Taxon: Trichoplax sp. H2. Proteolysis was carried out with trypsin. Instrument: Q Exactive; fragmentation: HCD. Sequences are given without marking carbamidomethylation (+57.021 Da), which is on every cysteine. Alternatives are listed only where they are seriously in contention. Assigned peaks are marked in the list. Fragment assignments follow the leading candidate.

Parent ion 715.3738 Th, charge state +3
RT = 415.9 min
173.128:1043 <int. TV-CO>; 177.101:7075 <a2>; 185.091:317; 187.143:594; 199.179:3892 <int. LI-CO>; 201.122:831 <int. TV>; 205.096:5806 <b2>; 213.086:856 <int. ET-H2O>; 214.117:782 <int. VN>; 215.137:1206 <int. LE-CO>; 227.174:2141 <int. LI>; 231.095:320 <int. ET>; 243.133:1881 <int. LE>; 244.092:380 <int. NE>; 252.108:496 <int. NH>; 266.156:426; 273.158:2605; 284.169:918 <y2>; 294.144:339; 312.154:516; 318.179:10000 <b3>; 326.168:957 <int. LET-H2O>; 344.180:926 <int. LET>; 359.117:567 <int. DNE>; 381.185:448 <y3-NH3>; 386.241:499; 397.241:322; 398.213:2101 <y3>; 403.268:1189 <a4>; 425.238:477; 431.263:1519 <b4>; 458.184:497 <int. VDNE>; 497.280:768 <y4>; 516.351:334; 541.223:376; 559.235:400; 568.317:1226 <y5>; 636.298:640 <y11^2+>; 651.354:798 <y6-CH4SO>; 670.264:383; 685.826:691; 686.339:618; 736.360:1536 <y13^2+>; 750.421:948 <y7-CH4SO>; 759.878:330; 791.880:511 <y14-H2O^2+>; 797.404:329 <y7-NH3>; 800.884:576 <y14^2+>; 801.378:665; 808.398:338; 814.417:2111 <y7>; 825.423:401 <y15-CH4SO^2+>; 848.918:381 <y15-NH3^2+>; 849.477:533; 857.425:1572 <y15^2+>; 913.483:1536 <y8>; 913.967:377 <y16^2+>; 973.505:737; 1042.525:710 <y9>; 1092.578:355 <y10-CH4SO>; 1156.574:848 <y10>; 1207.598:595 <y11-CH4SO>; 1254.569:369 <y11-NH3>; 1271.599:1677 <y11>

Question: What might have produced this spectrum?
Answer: GFLILETVDNEVVM(+15.99)AVNHK, 0.99

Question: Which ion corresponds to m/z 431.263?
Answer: The peak at m/z 431.263 is assigned to b4, which represents the first 4 residues (GFLI), charge 1+.

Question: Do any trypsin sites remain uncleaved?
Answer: None were missed.

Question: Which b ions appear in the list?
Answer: b2, b3 and b4.

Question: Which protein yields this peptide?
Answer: VPS10 domain-containing protein (TRIADDRAFT_58583, B3S339, Trichoplax adhaerens), residues 356 to 374.